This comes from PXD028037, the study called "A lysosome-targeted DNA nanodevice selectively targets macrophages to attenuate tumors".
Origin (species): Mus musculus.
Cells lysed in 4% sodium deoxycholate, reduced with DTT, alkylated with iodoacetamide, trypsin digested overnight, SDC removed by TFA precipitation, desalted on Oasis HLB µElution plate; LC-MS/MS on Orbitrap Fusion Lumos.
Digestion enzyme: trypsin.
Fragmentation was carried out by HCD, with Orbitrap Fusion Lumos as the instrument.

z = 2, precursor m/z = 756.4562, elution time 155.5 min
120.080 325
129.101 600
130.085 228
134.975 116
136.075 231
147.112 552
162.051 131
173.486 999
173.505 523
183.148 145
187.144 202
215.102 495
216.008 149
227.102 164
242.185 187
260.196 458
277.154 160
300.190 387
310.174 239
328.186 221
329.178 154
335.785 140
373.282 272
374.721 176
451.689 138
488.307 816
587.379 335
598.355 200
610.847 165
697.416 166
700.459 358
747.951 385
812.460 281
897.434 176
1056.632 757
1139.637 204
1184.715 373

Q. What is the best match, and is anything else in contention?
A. [Acetyl]-ATLKDQLIVDLLK
Confidence: 99%
Other possibilities: -

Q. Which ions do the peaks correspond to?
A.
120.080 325 unknown
129.101 600 y1-H2O
130.085 228 y1-NH3
134.975 116 unknown
136.075 231 unknown
147.112 552 y1
162.051 131 unknown
173.486 999 unknown
173.505 523 unknown
183.148 145 unknown
187.144 202 unknown
215.102 495 b2
216.008 149 unknown
227.102 164 unknown
242.185 187 y2-H2O
260.196 458 y2
277.154 160 unknown
300.190 387 a3
310.174 239 b3-H2O
328.186 221 b3
329.178 154 unknown
335.785 140 unknown
373.282 272 y3
374.721 176 unknown
451.689 138 unknown
488.307 816 y4
587.379 335 y5
598.355 200 unknown
610.847 165 unknown
697.416 166 unknown
700.459 358 y6
747.951 385 prec-NH3^2
812.460 281 b7
897.434 176 unknown
1056.632 757 y9
1139.637 204 b10
1184.715 373 y10